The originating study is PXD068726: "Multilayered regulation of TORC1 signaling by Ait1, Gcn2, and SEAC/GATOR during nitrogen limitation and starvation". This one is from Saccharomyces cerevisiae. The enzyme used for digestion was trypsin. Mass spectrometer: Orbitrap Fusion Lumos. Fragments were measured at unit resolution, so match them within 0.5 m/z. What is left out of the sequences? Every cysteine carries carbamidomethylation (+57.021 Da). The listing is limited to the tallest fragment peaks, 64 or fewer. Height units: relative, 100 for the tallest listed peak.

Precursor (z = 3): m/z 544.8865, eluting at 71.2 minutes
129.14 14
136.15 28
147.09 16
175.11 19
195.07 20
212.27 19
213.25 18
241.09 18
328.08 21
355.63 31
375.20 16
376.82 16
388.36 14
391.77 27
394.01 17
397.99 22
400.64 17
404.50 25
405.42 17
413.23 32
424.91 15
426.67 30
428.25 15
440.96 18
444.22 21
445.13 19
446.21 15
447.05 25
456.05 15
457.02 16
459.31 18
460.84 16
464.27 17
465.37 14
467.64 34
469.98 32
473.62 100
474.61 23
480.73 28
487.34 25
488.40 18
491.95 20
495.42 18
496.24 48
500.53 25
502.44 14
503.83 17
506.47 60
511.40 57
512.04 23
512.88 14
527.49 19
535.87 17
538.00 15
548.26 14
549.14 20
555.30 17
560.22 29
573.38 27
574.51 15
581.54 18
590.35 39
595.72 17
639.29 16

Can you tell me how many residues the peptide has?
It contains 13 residues.

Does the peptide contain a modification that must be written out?
Yes, record phosphorylation on T5 and phosphorylation on S10.

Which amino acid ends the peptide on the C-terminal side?
R (arginine).

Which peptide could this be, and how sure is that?
1) QESAT(ph)LDHES(ph)ISR (fairly confident)
2) QESAT(ph)LDHESIS(ph)R (doubtful)
3) QES(ph)ATLDHES(ph)ISR (doubtful)

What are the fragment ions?
175.11 is y1, 355.63 is b6^2+, 375.20 is y3, 413.23 is b7^2+, 444.22 is y4-98, 573.38 is y5-98